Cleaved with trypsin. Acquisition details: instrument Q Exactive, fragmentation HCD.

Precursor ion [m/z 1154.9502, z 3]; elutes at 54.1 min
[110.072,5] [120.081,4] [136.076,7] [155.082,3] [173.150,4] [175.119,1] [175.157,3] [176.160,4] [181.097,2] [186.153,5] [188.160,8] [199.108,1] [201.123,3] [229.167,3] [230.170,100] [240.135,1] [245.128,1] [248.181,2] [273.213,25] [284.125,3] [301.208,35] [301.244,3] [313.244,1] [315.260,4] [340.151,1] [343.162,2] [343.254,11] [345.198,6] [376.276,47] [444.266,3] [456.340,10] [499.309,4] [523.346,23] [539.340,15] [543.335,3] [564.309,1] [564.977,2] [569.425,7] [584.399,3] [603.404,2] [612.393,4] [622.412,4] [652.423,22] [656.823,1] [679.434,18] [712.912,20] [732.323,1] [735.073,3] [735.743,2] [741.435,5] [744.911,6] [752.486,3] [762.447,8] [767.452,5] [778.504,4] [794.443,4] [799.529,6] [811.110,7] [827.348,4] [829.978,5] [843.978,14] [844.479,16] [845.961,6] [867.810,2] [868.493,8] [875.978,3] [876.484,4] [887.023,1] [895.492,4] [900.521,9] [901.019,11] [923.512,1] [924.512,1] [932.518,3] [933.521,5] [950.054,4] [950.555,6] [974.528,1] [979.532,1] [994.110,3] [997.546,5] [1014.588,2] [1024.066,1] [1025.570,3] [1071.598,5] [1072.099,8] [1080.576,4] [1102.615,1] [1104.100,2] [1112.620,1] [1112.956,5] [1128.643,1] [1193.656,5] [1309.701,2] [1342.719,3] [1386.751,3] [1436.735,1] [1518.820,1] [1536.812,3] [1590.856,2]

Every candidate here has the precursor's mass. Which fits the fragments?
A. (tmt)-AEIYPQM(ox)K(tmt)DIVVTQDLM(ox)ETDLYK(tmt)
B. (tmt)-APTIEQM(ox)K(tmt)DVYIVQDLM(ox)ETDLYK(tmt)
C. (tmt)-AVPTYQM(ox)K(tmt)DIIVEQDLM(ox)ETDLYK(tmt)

Choose B, (tmt)-APTIEQM(ox)K(tmt)DVYIVQDLM(ox)ETDLYK(tmt). How many b and y ions does each candidate match? 8 for A, 14 for B and 7 for C.

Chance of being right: 0.99
Labelled peaks: immonium Y = 136.076, cleaved tag = 230.170, a1 = 273.213, b1 = 301.208, int. VQD = 343.162, y1 = 376.276, b3 = 499.309, y2 = 539.340, a4 = 584.399, b4 = 612.393, y3 = 652.423, b5 = 741.435, b9^2+ = 744.911, y4 = 767.452, b10^2+ = 794.443, y5 = 868.493, b11^2+ = 875.978, b11^2+ 13C = 876.484, b12-H2O^2+ = 923.512, b12^2+ = 932.518, y6-H2O = 979.532, y6 = 997.546, y7-CH4SO = 1080.576, y8-CH4SO = 1193.656